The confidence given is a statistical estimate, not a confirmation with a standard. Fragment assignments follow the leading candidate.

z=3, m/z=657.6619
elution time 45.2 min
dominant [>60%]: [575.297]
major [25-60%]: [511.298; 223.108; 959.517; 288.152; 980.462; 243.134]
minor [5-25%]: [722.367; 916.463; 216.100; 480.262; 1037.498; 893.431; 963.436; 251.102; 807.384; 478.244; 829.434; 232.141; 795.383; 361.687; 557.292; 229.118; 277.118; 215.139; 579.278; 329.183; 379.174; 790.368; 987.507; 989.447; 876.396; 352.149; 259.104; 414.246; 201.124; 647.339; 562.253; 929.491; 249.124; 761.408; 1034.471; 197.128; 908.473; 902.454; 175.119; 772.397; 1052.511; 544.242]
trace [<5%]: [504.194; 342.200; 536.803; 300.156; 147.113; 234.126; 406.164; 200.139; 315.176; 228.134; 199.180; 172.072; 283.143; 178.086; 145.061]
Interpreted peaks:
y1 +R: 175.119
y2 +G: 232.141
y3 +M[Oxidation]: 379.174
y4 +V: 478.244
y5 +P: 575.297
y5++: 288.152
y6 +F: 722.367
y6++: 361.687
y8 +GN: 893.431
y9 +S: 980.462
b2 +SY: 251.102
b3 +T: 352.149
b5 +NL: 579.278
b7 +LD: 807.384
y3-CH4SO: 315.176
y4-CH4SO: 414.246
y5-CH4SO: 511.298
y8-CH4SO: 829.434
y8-NH3: 876.396
y9-CH4SO: 916.463
y9-NH3: 963.436
y10-CH4SO: 987.507
y10-NH3: 1034.471
b5-NH3: 562.253
b7-NH3: 790.368
b8-H2O: 902.454
a2: 223.108
SG internal: 145.061
GN internal: 172.072
PV internal: 197.128
NL-CO internal: 200.139
LD-CO internal: 201.124
TN internal: 216.100
NL internal: 228.134
LD internal: 229.118
SGN internal: 259.104
DLA internal: 300.156
TNL internal: 329.183
LLD internal: 342.200
Peptide: SYTNLLDLASGNFPVM[Oxidation]GR
Confidence in the match: 99%
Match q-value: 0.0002 | Source protein: Probable alpha,alpha-trehalose-phosphate synthase [UDP-forming] 7 (TPS7, Q9LMI0) | Position in protein: 5-22 | Protein's organism: Arabidopsis thaliana | Observed mass: 1969.964 Da

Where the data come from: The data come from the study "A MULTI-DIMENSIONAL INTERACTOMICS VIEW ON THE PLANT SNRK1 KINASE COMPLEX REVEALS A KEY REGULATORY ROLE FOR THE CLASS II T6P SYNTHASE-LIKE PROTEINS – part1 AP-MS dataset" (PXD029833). Sample organism: Arabidopsis thaliana. Digestion enzyme: trypsin.